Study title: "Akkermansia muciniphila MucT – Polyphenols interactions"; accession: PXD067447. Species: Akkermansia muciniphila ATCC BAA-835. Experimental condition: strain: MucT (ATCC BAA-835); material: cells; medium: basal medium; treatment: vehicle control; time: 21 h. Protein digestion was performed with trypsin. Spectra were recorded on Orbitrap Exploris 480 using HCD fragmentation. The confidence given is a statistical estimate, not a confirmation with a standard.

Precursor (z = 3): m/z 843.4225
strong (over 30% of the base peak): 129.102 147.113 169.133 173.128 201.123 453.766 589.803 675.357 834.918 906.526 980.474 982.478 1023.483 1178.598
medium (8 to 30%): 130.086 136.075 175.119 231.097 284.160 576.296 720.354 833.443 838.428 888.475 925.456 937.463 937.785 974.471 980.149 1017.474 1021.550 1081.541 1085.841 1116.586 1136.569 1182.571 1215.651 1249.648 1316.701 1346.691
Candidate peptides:
  LSDLGYAIYDAPAPVGSYVQC[Propionamide]VR (prob. 0.70)
Measured neutral mass: 2527.246 Da
Fragment annotation: 136.08 = imm. Y | 173.13 = a2 | 175.12 = y1 | 201.12 = b2 | 576.30 = y4 | 589.80 = y10²⁺ | 675.36 = y5 | 720.35 = b7 | 833.44 = b8 | 838.43 = y6 | 925.46 = y7 | 982.48 = y8 | 1081.54 = y9 | 1178.60 = y10 | 1182.57 = b11 | 1249.65 = y11 | 1346.69 = y12